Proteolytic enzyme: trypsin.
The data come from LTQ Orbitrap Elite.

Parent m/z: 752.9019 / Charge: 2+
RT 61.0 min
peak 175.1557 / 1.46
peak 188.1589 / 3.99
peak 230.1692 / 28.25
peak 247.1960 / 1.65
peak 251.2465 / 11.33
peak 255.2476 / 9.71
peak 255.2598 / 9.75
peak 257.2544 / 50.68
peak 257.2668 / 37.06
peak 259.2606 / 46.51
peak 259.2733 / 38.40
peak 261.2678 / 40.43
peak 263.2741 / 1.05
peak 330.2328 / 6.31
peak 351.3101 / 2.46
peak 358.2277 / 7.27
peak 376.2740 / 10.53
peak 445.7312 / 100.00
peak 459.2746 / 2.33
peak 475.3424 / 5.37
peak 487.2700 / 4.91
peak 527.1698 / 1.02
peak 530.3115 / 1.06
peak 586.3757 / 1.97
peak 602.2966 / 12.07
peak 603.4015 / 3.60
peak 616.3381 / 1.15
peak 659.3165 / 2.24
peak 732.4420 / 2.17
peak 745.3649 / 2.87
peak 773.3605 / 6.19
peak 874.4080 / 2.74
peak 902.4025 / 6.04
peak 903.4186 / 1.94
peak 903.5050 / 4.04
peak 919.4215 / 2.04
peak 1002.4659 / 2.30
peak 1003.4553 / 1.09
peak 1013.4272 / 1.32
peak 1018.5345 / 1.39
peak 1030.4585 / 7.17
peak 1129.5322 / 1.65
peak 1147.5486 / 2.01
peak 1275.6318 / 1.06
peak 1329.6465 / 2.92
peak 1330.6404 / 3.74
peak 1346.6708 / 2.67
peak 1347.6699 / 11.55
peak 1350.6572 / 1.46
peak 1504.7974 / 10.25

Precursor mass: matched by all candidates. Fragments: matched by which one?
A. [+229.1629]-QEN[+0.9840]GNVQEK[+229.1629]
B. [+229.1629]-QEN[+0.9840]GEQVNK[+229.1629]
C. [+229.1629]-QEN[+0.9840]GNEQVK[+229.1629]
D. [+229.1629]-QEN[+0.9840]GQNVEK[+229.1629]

C.

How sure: 99%
Identified fragments: 376.2740 y1, 475.3424 y2, 603.4015 y3, 732.4420 y4, 903.5050 y6, 1018.5345 y7, 358.2277 b1, 487.2700 b2, 602.2966 b3, 659.3165 b4, 773.3605 b5, 902.4025 b6, 1030.4585 b7, 1129.5322 b8, 586.3757 y3-NH3, 1013.4272 b7-NH3, 330.2328 a1, 459.2746 a2, 745.3649 a5, 874.4080 a6, 1002.4659 a7, 1504.7974 p, 230.1692 whole tag